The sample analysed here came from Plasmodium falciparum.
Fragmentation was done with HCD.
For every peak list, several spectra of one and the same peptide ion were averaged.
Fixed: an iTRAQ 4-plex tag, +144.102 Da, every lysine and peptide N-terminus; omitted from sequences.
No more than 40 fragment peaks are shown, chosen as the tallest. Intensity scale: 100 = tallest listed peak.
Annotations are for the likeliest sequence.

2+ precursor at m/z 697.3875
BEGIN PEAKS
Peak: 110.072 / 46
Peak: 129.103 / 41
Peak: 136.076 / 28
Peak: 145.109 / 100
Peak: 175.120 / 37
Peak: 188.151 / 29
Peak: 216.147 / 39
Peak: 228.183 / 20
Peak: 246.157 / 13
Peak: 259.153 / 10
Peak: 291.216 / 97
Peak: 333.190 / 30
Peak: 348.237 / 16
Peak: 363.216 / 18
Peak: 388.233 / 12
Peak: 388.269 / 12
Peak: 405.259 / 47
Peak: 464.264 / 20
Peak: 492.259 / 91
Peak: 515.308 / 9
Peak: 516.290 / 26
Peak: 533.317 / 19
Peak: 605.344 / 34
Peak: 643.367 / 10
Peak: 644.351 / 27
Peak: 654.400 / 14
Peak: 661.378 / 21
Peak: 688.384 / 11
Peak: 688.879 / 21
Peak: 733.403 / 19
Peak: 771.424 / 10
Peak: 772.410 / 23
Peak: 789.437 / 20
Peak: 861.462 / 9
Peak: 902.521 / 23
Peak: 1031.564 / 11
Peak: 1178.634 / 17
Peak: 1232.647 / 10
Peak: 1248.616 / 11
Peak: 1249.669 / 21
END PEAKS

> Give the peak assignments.
291.216 → y1
405.259 → y2
533.317 → y3
661.378 → y4
789.437 → y5
902.521 → y6
1031.564 → y7
516.290 → y7^2
1178.634 → y8
216.147 → b1
363.216 → b2
492.259 → b3
605.344 → b4
733.403 → b5
861.462 → b6
388.233 → y2-NH3
515.308 → y3-H2O
643.367 → y4-H2O
644.351 → y4-NH3
772.410 → y5-NH3
188.151 → a1
464.264 → a3
688.384 → p-H2O^2
688.879 → p-NH3^2
145.109 → intact tag

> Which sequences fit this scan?
1. AFELQQQNK 99%